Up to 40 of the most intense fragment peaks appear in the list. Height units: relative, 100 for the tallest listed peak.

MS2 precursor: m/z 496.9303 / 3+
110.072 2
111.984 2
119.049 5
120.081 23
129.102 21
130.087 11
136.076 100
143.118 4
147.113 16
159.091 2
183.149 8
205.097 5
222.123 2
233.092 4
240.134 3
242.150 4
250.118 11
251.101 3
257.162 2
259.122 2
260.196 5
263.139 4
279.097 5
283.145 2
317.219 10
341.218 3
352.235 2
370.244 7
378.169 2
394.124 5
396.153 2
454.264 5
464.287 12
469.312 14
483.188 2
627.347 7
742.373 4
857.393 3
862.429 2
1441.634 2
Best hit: KQIVYDDYFGIK
How sure: 99%
Modified residues: none; Molecular formula: C71H105N15O20; Calculated monoisotopic mass: 1487.7660 Da; Mass error: +2.0 ppm; Precursor neutral mass: 1487.769 Da
Assignments:
y1: 147.113
y2: 260.196
y3: 317.219
y4: 464.287
y5: 627.347
y6: 742.373
y7: 857.393
b2: 257.162
b3: 370.244
b4: 469.312
b7: 862.429
y1-H2O: 129.102
y1-NH3: 130.087
b2-NH3: 240.134
b3-H2O: 352.235
FG internal: 205.097
QI internal: 242.150
YD-CO internal: 251.101
VY internal: 263.139
YD internal: 279.097
QIV internal: 341.218
YDD internal: 394.124
DYFG internal: 483.188
immonium F: 120.081
immonium Y: 136.076

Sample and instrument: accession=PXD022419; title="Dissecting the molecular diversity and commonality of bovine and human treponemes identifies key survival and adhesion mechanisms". Conditions of this sample: organism: Treponema pedis; material: cell pellet. Cleavage enzyme: trypsin. Spectrometer: Q Exactive.